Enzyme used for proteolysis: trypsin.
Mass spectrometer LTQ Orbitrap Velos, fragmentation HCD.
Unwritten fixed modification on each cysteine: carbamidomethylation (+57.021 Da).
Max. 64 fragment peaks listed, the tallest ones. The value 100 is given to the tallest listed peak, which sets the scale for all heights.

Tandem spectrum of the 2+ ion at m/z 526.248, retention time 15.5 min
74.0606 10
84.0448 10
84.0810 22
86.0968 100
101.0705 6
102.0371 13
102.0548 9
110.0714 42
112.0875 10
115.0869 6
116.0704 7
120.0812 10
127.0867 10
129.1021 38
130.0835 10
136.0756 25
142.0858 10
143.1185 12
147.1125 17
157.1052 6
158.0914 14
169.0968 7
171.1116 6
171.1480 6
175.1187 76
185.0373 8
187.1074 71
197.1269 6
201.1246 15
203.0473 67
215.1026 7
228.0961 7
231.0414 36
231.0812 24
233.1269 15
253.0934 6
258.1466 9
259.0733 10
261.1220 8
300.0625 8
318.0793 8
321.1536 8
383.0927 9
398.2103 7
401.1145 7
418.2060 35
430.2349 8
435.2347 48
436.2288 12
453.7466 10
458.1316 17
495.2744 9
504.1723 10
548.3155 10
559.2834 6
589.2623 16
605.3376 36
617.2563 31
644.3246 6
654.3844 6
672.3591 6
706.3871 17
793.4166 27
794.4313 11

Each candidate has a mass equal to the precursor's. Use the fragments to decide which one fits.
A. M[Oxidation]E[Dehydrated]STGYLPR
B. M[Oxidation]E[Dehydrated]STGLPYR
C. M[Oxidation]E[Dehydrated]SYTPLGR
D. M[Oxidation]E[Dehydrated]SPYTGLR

Answer: B

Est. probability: 90%
Fragment assignments: 74.0606 is immonium T | 86.0968 is immonium L/I | 112.0875 is immonium R-NH3 | 136.0756 is immonium Y | 143.1185 is GL-CO internal | 158.0914 is y(1)-NH3 | 171.1116 is GL internal | 175.1187 is y(1) | 231.0812 is a(2) | 233.1269 is PY-CO internal | 259.0733 is b(2) | 261.1220 is PY internal | 321.1536 is y(2)-NH3 | 418.2060 is y(3)-NH3 | 435.2347 is y(3) | 504.1723 is b(5) | 548.3155 is y(4) | 589.2623 is a(6) | 605.3376 is y(5) | 617.2563 is b(6) | 706.3871 is y(6) | 793.4166 is y(7)